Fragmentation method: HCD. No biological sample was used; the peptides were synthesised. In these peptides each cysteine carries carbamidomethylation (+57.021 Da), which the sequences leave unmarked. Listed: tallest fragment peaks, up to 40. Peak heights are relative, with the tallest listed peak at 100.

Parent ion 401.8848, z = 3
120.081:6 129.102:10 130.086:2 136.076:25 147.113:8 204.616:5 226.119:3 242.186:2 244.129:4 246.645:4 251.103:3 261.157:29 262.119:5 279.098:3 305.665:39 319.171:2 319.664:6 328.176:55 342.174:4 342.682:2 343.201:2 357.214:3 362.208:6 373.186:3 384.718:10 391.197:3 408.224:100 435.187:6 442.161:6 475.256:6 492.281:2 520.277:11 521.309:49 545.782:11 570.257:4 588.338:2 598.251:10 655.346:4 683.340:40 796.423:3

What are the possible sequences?
LKDYYIFNK (0.99)

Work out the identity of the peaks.
120.081 [imm(F)] | 129.102 [y1-H2O] | 130.086 [y1-NH3] | 136.076 [imm(Y)] | 147.113 [y1] | 204.616 [y3^2+] | 242.186 [b2] | 244.129 [y2-NH3] | 251.103 [int DY-CO] | 261.157 [y2] | 262.119 [int FN] | 279.098 [int DY] | 342.174 [b5^2+] | 357.214 [b3] | 391.197 [y3-NH3] | 408.224 [y3] | 442.161 [int DYY] | 492.281 [a4] | 520.277 [b4] | 521.309 [y4] | 545.782 [y8^2+] | 570.257 [int KDYY] | 655.346 [a5] | 683.340 [b5] | 796.423 [b6]

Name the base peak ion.
The ion observed at m/z 408.224 is y3. It represents the last 3 residues (FNK), charge 1+.

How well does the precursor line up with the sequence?
Calculated m/z: 401.8851; error: -0.8 ppm.

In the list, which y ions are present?
y1, y2, y3, y4 and y8.

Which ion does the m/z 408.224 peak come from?
Peak m/z 408.224 -> y3: the last 3 residues (FNK), charge 1+.